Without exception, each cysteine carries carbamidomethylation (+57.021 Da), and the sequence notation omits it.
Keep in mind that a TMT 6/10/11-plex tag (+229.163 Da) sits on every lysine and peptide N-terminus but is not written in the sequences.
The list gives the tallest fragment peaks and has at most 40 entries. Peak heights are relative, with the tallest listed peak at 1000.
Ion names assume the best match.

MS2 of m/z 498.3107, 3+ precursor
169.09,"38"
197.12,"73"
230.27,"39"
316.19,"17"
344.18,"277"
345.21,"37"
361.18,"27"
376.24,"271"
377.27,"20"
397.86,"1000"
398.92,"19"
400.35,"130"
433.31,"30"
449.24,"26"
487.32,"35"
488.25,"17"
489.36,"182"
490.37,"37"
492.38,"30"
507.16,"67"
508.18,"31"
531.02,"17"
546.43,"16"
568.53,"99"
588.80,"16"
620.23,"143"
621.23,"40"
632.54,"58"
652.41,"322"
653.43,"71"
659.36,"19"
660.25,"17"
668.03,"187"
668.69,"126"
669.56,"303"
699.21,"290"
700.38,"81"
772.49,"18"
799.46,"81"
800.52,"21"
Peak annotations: b5++ at 361.18, y1 at 376.24, y1 13C at 377.27, y2 at 433.31, b3 at 487.32, precursor-H2O+++ at 492.38, y5 at 772.49
Top hit: SGLPDLILGK with a sodium ion in place of a proton (+21.982 Da); the site is not settled 0.40
Neutral mass: 1491.910 Da

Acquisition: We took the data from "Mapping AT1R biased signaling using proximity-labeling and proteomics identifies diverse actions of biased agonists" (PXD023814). Source species: Homo sapiens. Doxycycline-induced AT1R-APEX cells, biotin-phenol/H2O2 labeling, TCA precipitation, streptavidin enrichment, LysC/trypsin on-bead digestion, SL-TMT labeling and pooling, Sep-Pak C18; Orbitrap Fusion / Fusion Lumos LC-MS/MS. The sample: material: cells (streptavidin-enriched proximity-labeled proteins); genotype: doxycycline-inducible AT1R-APEX overexpression; extract: biotin-streptavidin enrichment; method: TMT multiplexed labeling, Orbitrap. Proteins were proteolysed with trypsin. Fragmentation type: CID. Fragment tolerance: 0.5 m/z.